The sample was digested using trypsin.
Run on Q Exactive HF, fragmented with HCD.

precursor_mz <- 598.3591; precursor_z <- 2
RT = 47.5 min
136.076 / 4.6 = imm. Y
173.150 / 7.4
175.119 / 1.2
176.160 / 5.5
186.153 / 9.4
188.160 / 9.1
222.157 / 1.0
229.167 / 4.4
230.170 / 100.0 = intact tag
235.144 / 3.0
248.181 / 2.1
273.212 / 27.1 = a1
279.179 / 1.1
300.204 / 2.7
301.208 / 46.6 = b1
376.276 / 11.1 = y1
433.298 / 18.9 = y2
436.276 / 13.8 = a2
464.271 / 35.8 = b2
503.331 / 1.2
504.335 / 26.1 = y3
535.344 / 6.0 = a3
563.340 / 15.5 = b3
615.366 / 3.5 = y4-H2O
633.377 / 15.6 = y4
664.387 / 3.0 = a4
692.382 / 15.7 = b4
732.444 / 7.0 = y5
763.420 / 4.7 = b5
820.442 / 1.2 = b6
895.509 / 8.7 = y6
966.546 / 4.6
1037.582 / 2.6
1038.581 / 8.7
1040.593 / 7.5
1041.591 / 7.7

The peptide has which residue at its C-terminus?
K, lysine.

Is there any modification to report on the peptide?
Yes. Modification list: a TMT 6/10/11-plex tag on the N-terminus and a TMT 6/10/11-plex tag on K7.

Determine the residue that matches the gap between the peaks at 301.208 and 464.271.
Delta = 163.063; match: tyrosine (Y) (residue mass 163.063).

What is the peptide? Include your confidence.
(tmt)-AYVEAGK(tmt) (confidence 99%)